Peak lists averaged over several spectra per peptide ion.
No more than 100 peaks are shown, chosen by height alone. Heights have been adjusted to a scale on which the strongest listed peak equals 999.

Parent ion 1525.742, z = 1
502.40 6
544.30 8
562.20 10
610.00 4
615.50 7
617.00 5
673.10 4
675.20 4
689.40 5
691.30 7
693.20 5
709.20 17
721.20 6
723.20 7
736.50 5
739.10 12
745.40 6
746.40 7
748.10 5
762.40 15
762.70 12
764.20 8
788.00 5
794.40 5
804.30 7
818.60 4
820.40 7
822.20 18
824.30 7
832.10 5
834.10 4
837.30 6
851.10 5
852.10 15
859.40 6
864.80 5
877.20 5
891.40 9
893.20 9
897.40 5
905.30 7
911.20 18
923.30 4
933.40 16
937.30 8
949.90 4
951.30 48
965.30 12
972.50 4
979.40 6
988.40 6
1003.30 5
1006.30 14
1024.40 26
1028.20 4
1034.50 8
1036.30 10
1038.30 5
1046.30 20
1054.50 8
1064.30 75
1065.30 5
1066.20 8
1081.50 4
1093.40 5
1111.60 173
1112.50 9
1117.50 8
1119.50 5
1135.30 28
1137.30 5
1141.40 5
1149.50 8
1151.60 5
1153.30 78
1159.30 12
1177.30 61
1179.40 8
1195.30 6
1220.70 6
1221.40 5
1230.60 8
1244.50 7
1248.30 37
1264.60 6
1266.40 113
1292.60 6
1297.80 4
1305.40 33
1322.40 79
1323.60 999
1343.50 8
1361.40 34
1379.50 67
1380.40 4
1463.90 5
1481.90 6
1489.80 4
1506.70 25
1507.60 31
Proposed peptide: SDPDGYEFLEILK - 99%
PTMs: none
Molecular formula: C70H104N14O24
Calculated mass: 1524.7348 Da
Explained intensity: 57%
Bonds covered: 5 of 12
Protein match: Calsequestrin-2 (Casq2, P51868)
Residues: 277-289
Annotation: 1111.60 is y9; 1323.60 is y11; 1024.40 is b9; 1266.40 is b11; 1379.50 is b12; 1135.30 is b10-H2O; 1507.60 is parent-H2O; 1112.50 is y9 isotope; 1380.40 is b12 isotope

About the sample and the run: Sample from Rattus norvegicus. Spectra were acquired by CID fragmentation. MS2 resolution: low (0.5 m/z tolerance).